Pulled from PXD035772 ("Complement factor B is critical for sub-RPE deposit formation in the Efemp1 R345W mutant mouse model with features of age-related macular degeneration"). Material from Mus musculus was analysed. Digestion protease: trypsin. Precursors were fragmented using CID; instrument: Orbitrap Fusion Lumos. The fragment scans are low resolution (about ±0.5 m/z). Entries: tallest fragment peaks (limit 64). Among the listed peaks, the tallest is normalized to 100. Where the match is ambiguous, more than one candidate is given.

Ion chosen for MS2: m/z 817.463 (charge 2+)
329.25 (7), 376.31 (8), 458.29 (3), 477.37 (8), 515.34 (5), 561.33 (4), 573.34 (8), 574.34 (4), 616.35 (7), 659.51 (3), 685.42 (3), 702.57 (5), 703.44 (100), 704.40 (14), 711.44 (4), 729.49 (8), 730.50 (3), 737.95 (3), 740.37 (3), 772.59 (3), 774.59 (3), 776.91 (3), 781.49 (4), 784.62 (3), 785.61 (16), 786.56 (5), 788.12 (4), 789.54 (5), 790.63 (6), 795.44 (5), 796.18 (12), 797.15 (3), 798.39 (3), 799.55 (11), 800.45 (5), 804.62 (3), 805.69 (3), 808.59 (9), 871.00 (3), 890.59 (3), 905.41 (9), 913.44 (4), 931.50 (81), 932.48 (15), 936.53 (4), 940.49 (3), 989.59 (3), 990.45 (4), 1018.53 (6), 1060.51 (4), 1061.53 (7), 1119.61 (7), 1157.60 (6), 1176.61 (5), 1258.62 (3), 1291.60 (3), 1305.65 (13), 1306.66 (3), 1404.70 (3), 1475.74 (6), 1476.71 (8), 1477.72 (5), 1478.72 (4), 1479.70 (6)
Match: (+229.16)-VWTLSDPETK(+229.16), 99%
Chemical formula: C69[13C]8H122N14[15N]2O22; Monoisotopic mass: 1632.9129 Da; Cleavages seen: 7 of 9; Source protein: WD repeat-containing protein 1 (Wdr1, O88342); Position in protein: 558-567; Observed mass: 1632.911 Da; Peptide ends: one end was not made by the enzyme; Residues the ladder does not order: S5-D6, P7-E8
Fragment annotation:
b1 329.25
y1 376.31
y2 477.37
b2 515.34
b3 616.35
y4-H2O 685.42
y4 703.44
y4 13C 704.40
b4-H2O 711.44
b4 729.49
b4 13C 730.50
b5-H2O 798.39
prec-H2O++ 808.59
y6 905.41
b6-H2O 913.44
b6 931.50
b6 13C 932.48
y7 1018.53
y8 1119.61
b8 1157.60
b9 1258.62
y9 1305.65
y9 13C 1306.66